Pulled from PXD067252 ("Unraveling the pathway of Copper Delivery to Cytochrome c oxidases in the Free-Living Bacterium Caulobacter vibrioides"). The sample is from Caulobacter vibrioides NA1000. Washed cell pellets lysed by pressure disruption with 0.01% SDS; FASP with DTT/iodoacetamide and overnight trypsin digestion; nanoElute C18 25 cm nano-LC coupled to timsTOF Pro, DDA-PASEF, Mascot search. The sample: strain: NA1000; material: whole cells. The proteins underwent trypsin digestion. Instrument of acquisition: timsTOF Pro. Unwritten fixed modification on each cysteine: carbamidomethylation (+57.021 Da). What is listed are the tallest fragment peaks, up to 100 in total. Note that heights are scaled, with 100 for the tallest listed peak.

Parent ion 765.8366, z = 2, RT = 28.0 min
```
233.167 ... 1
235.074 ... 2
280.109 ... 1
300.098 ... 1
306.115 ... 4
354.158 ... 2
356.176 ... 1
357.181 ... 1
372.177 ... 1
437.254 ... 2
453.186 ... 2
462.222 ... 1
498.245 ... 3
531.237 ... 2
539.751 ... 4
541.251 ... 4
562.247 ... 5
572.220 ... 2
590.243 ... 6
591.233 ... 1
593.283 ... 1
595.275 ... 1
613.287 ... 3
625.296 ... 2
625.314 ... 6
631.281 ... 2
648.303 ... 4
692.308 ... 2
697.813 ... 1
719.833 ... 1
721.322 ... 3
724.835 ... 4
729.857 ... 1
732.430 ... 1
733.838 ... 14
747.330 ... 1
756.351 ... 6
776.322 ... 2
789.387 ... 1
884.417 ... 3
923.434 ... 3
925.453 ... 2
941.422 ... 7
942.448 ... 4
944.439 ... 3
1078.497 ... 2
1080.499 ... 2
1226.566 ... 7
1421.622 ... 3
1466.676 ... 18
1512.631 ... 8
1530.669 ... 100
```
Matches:
* M[+15.9949]SAFHGQMGMYVR [near certain, 99%]
Modified residues: oxidation on M1; Chemical formula: C65H99N19O18S3; Precursor mass error: +0.6 ppm; Matched intensity: 65%; Bonds covered: 9 of 12; Species: Caulobacter vibrioides; Neutral mass: 1529.659 Da; Order not shown by the fragments: G9-M10, Y11-R13
Matched peaks:
| m/z | ion |
|---|---|
| 437.25 | y3 |
| 625.31 | y5 |
| 756.35 | y6 |
| 884.42 | y7 |
| 941.42 | y8 |
| 1078.50 | y9 |
| 539.75 | y9(2+) |
| 613.29 | y10(2+) |
| 692.31 | y12(2+) |
| 235.07 | b2 |
| 306.12 | b3 |
| 453.19 | b4 |
| 590.24 | b5 |
| 531.24 | y9-NH3(2+) |
| 572.22 | b5-H2O |
| 562.25 | a5 |
| 733.84 | precursor-CH4SO(2+) |
| 1530.67 | precursor |